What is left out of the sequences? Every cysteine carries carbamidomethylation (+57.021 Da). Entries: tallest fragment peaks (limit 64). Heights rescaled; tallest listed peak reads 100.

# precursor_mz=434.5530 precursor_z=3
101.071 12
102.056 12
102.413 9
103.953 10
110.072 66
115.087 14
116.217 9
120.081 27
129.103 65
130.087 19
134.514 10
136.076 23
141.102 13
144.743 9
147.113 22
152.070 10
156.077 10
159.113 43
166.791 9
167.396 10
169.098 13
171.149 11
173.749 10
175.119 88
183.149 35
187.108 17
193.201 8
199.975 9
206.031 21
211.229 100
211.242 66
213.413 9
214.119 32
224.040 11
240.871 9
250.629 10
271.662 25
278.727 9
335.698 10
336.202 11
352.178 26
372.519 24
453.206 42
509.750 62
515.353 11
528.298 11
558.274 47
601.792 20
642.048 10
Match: VSPLSDREQDR
How sure: 0.99
Formula: C52H88N18O21; Share of listed intensity explained: 35%; Bonds covered: 6 of 10; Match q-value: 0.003; Precursor neutral mass: 1300.637 Da; Residues whose order the peaks leave open: S5-D6, R7-D10
Identified fragments:
101.071 12 (imm(Q))
102.056 12 (imm(E))
102.413 9 (n/a)
103.953 10 (n/a)
110.072 66 (n/a)
115.087 14 (n/a)
116.217 9 (n/a)
120.081 27 (n/a)
129.103 65 (n/a)
130.087 19 (n/a)
134.514 10 (n/a)
136.076 23 (n/a)
141.102 13 (n/a)
144.743 9 (n/a)
147.113 22 (n/a)
152.070 10 (n/a)
156.077 10 (n/a)
159.113 43 (a(2))
166.791 9 (n/a)
167.396 10 (n/a)
169.098 13 (b(2)-H2O)
171.149 11 (n/a)
173.749 10 (n/a)
175.119 88 (y(1))
183.149 35 (n/a)
187.108 17 (b(2))
193.201 8 (n/a)
199.975 9 (n/a)
206.031 21 (n/a)
211.229 100 (n/a)
211.242 66 (n/a)
213.413 9 (n/a)
214.119 32 (n/a)
224.040 11 (n/a)
240.871 9 (n/a)
250.629 10 (n/a)
271.662 25 (n/a)
278.727 9 (n/a)
335.698 10 (n/a)
336.202 11 (n/a)
352.178 26 (y(5)^2)
372.519 24 (y(9)^3)
453.206 42 (y(7)^2)
509.750 62 (y(8)^2)
515.353 11 (n/a)
528.298 11 (n/a)
558.274 47 (y(9)^2)
601.792 20 (y(10)^2)
642.048 10 (n/a)

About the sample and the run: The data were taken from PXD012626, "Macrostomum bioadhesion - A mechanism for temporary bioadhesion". The sample derives from Macrostomum lignano. Conditions of this sample: strain: DV1. Digestion of the proteins employed trypsin. How were the spectra acquired? On Q Exactive, using HCD.